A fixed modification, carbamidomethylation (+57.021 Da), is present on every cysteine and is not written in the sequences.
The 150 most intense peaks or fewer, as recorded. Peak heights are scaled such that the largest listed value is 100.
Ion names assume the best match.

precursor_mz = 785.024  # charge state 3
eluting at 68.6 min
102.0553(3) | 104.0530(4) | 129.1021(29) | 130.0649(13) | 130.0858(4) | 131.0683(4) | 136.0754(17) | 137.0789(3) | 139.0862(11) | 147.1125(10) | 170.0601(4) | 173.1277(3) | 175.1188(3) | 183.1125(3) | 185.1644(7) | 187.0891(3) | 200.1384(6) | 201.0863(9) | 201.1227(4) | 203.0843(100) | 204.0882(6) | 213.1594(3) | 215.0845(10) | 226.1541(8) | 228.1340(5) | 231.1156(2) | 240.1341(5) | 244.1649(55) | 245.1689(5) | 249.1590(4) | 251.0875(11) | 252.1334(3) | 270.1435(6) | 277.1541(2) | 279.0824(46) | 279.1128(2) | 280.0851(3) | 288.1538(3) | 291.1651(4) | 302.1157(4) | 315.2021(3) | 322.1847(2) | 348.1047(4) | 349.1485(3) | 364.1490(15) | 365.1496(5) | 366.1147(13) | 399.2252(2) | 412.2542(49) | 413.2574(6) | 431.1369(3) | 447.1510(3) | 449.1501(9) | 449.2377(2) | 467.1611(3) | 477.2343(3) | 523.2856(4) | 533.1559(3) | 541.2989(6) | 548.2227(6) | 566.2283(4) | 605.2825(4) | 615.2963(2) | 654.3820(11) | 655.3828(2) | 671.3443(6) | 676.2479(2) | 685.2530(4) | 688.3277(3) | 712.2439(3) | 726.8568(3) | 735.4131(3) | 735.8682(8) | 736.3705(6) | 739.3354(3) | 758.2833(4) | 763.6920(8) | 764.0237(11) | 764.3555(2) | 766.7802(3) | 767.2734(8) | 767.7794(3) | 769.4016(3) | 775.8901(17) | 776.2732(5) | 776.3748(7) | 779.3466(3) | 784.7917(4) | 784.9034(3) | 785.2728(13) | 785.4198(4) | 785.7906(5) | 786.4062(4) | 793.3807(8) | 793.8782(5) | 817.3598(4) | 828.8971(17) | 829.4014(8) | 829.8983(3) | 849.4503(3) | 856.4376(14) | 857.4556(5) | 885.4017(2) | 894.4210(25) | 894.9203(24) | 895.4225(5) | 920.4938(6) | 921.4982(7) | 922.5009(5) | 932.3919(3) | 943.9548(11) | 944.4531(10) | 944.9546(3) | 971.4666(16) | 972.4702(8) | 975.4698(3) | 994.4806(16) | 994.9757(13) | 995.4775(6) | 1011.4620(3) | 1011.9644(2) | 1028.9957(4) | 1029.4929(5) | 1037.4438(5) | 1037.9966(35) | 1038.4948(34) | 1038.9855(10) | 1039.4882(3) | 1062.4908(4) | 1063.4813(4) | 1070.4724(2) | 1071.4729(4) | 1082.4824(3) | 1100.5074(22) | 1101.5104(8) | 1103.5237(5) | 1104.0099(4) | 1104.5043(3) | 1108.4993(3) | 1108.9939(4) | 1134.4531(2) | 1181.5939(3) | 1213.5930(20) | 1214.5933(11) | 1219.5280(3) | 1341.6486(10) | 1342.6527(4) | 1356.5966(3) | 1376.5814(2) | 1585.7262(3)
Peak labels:
147.1125: y1
244.1649: y2
315.2021: y3
412.2542: y4
541.2989: y5
654.3820: y6
769.4016: y7
856.4376: y8
971.4666: y9
1100.5074: y10
1213.5930: y11
671.3443: y12++
735.8682: y13++
793.3807: y14++
828.8971: y15++
894.4210: y16++
943.9548: y17++
994.4806: y18++
1037.9966: y19++
1103.5237: y20++
279.0824: b2
366.1147: b3
467.1611: b4
566.2283: b5
129.1021: y1-H2O
130.0858: y1-NH3
226.1541: y2-H2O
523.2856: y5-H2O
477.2343: y9-H2O++
726.8568: y13-H2O++
1028.9957: y19-H2O++
215.0845: b2-CH4SO
302.1157: b3-CH4SO
348.1047: b3-H2O
449.1501: b4-H2O
548.2227: b5-H2O
251.0875: a2
763.6920: precursor-CH4SO+++
779.3466: precursor-NH3+++
173.1277: TV-CO internal
183.1125: TV-H2O internal
201.1227: TV internal
203.0843: MA internal
231.1156: VM internal
270.1435: STV-H2O internal
288.1538: STV internal
447.1510: MADE internal
102.0553: immonium E
104.0530: immonium M
204.0882: MA internal isotope
245.1689: y2 isotope
280.0851: b2 isotope
413.2574: y4 isotope
655.3828: y6 isotope
736.3705: y13++ isotope
764.0237: precursor-CH4SO+++ isotope
764.3555: precursor-CH4SO+++ 2nd isotope
793.8782: y14++ isotope
829.4014: y15++ isotope
829.8983: y15++ 2nd isotope
894.9203: y16++ isotope
895.4225: y16++ 2nd isotope
944.4531: y17++ isotope
944.9546: y17++ 2nd isotope
972.4702: y9 isotope
994.9757: y18++ isotope
995.4775: y18++ 2nd isotope
1029.4929: y19-H2O++ isotope
1038.4948: y19++ isotope
1101.5104: y10 isotope
1214.5933: y11 isotope
Best candidate: M[+15.9949]MSTVMADEKLEDSDIEPAPK
Chance of being right: 60%
Other contenders: MM[+15.9949]STVMADEKLEDSDIEPAPK (35%)
The doubt is over which residue is modified.

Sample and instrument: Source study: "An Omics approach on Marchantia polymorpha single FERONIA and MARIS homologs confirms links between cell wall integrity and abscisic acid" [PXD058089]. Sample organism: Marchantia polymorpha. Thalli with rhizoids ground, urea/DTT extraction, chloroform-methanol precipitation, trypsin digest; pooled library SCX StageTip fractionation; EASY-nLC 1200 C18 nanoLC, Q Exactive Plus, data-dependent Top15 HCD. Sample details: run type: fraction series; material: thallus with rhizoids; pooled conditions: Tak-1, Tak-2, Mpfer-1, Mpmri-1; extract: strong cation exchange fractionation; fraction: SCX fraction 5. Peptides were produced with trypsin as the protease. The instrument in this experiment was Q Exactive Plus; ions were fragmented by HCD.